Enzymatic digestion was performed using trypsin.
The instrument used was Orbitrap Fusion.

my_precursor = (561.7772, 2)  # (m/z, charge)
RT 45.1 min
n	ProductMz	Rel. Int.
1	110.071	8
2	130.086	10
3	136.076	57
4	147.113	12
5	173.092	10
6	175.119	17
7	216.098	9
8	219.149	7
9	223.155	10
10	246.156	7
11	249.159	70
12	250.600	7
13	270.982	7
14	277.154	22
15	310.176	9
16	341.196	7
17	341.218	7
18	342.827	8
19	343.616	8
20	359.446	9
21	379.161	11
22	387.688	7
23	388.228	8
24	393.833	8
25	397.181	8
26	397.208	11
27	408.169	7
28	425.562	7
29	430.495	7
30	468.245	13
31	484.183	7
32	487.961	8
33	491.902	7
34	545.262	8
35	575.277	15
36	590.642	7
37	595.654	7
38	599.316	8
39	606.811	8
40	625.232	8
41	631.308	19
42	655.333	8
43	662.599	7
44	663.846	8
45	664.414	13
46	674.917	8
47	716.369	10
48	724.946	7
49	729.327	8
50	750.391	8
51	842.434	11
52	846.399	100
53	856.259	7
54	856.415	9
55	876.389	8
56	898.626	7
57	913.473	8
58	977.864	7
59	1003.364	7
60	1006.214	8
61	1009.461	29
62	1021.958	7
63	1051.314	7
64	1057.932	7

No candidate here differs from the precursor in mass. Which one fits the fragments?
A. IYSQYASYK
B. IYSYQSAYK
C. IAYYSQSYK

Answer: A

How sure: 99%
Fragment assignments:
y(1)-NH3+: 130.09
immonium Y: 136.08
y(1)+: 147.11
int. SQ: 216.10
a(2)+: 249.16
b(2)+: 277.15
y(2)+: 310.18
int. YSQ: 379.16
y(3)+: 397.21
y(4)+: 468.25
y(5)+: 631.31
y(7)+: 846.40
y(8)+: 1009.46